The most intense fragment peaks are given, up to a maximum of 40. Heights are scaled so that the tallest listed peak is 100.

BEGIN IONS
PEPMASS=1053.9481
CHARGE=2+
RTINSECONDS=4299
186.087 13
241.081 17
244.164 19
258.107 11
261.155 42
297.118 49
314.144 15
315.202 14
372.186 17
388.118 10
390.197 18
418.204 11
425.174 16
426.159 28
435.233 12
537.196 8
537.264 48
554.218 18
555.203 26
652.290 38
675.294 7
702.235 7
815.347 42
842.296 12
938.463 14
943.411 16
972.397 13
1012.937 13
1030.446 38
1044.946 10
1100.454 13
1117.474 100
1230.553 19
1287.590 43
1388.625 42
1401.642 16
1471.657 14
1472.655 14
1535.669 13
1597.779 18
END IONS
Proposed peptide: QGQEEM(ox)TGISSQYDFENK
Confidence in the match: 99%
Elemental formula: C87H131N23O36S
Monoisotopic mass: 2105.8848 Da
Bond coverage: 14 of 17
Protein: Uncharacterized protein (MEDL_11222, A0A8S3QT49)
Residues: 560-577
Organism: Mytilus edulis
Measured neutral mass: 2105.882 Da
Stretches of unproven order: Q1-G2, N17-K18
Fragment ions: 186.087 -> b2+, 258.107 -> internal QE, 261.155 -> y2+, 297.118 -> b3-NH3+, 314.144 -> b3+, 372.186 -> y3-H2O+, 390.197 -> y3+, 425.174 -> b4-H2O+, 426.159 -> b4-NH3+, 537.264 -> y4+, 554.218 -> b5-H2O+, 555.203 -> b5-NH3+, 652.290 -> y5+, 702.235 -> b6-NH3+, 815.347 -> y6+, 943.411 -> y7+, 972.397 -> b9-H2O+, 1030.446 -> y8+, 1044.946 -> precursor-H2O++, 1100.454 -> y9-NH3+, 1117.474 -> y9+, 1230.553 -> y10+, 1287.590 -> y11+, 1388.625 -> y12+, 1471.657 -> y13-CH4SO+, 1472.655 -> y13-CH4SO+ 13C, 1535.669 -> y13+

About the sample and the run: Sample from Mytilus edulis. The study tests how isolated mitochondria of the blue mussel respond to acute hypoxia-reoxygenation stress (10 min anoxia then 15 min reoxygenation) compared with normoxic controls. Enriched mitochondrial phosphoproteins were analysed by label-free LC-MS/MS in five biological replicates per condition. Experimental condition: material: digestive gland mitochondria; extract: phosphoprotein enrichment; treatment: hypoxia-reoxygenation (10 min anoxia, 15 min reoxygenation). For digestion, trypsin was used. Data acquired on Q Exactive.